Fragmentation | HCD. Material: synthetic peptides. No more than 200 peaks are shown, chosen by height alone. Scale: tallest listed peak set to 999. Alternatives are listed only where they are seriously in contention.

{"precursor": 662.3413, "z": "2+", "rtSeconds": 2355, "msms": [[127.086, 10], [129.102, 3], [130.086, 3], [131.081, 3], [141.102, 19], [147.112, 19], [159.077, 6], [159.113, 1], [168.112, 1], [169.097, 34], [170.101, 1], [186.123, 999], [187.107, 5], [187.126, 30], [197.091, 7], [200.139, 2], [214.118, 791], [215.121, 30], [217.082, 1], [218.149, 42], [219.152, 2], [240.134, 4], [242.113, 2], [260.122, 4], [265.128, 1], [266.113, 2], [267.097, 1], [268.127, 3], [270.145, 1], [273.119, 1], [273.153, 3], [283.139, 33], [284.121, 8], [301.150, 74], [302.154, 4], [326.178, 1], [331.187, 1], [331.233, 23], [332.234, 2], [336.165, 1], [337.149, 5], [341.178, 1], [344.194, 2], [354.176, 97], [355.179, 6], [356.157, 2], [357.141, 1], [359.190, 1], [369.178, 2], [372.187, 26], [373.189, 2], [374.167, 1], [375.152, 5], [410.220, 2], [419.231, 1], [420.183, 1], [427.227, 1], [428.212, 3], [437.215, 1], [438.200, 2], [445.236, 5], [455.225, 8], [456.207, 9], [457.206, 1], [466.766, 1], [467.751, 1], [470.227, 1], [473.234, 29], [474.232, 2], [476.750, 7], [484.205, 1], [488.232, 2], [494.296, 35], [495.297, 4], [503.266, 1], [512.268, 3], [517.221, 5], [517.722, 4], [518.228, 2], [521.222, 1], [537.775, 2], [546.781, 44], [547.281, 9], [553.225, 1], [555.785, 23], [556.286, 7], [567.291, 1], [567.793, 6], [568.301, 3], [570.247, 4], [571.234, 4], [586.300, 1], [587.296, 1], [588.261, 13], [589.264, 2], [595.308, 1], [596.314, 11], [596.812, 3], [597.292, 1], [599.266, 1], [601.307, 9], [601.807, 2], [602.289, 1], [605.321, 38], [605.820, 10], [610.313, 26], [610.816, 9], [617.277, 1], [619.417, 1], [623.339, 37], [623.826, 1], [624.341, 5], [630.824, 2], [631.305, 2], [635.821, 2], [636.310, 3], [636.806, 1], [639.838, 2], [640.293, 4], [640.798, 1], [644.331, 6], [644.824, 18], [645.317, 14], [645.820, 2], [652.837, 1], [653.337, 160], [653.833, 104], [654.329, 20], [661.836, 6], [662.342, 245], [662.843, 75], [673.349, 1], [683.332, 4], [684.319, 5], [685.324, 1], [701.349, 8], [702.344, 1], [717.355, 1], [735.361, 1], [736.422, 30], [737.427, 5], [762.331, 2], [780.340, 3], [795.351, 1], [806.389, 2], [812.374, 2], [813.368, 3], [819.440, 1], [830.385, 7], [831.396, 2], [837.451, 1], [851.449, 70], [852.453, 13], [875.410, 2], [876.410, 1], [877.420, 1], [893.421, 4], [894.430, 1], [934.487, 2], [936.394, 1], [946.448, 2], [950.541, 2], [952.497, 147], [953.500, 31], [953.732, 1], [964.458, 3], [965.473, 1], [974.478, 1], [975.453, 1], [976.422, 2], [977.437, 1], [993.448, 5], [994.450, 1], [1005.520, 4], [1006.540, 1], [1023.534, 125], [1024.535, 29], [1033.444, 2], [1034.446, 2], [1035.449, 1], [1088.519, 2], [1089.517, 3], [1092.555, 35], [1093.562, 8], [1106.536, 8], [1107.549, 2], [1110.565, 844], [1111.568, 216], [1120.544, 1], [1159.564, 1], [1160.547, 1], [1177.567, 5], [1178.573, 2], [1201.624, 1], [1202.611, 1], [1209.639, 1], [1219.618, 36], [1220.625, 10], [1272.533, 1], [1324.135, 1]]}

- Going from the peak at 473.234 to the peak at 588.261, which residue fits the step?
  Gap of 115.027 observed, consistent with residue mass 115.027 for aspartate (D).

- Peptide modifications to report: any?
  No, none to report.

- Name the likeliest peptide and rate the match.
  * NVSATDIEYLAK, probability 0.99

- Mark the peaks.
  129.102 y1-H2O; 130.086 y1-NH3; 131.081 int. SA-CO; 147.112 y1; 159.077 int. SA; 159.113 int. VS-CO; 169.097 int. VS-H2O; 170.101 int. VS-H2O isotope; 186.123 a2; 187.107 int. VS; 187.126 a2 isotope; 197.091 b2-NH3; 200.139 y2-H2O; 214.118 b2; 215.121 b2 isotope; 217.082 int. TD; 218.149 y2; 219.152 y2 isotope; 242.113 int. SAT-H2O; 260.122 int. SAT; 273.153 a3; 283.139 b3-H2O; 284.121 b3-NH3; 301.150 b3; 302.154 b3 isotope; 331.233 y3; 332.234 y3 isotope; 344.194 a4; 354.176 b4-H2O; 355.179 b4-H2O isotope; 359.190 int. VSAT; 372.187 b4; 373.189 b4 isotope; 375.152 int. SATD; 455.225 b5-H2O; 456.207 b5-NH3; 457.206 b5-NH3 isotope; 467.751 y8-H2O^2; 473.234 b5; 476.750 y8^2; 494.296 y4; 495.297 y4 isotope; 503.266 y9-H2O^2; 512.268 y9^2; 521.222 int. DIEY; 546.781 y10-H2O^2; 547.281 y10-H2O^2 isotope; 555.785 y10^2; 556.286 y10^2 isotope; 570.247 b6-H2O; 571.234 b6-NH3; 588.261 b6; 589.264 b6 isotope; 596.314 y11-H2O^2; 596.812 y11-H2O^2 isotope; 605.321 y11^2; 605.820 y11^2 isotope; 623.339 y5; 624.341 y5 isotope; 653.337 precursor-H2O^2; 653.833 precursor-H2O^2 isotope; 654.329 precursor-H2O^2 2nd isotope; 662.342 precursor^2; 662.843 precursor^2 isotope; 673.349 a7; 683.332 b7-H2O; 684.319 b7-NH3; 685.324 b7-NH3 isotope; 701.349 b7; 736.422 y6; 737.427 y6 isotope; 812.374 b8-H2O; 813.368 b8-NH3; 830.385 b8; 851.449 y7; 852.453 y7 isotope; 934.487 y8-H2O; 952.497 y8; 953.500 y8 isotope; 976.422 b9-NH3; 993.448 b9; 994.450 b9 isotope; 1005.520 y9-H2O; 1023.534 y9; 1024.535 y9 isotope; 1088.519 b10-H2O; 1089.517 b10-NH3; 1092.555 y10-H2O; 1093.562 y10-H2O isotope; 1106.536 b10; 1107.549 b10 isotope; 1110.565 y10; 1111.568 y10 isotope; 1159.564 b11-H2O; 1160.547 b11-NH3; 1177.567 b11; 1178.573 b11 isotope; 1209.639 y11

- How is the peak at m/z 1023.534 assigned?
  Identity of m/z 1023.534: y9 - the last 9 residues (ATDIEYLAK), charge 1+.

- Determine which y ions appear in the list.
  y1, y2, y3, y4, y5, y6, y7, y8, y9, y10 and y11.

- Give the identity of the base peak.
  Ion a2 is the peak at m/z 186.123: the first 2 residues (NV), charge 1+, minus CO.

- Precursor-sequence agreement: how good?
  Against the calculated m/z of 662.3432, the error is -2.8 ppm.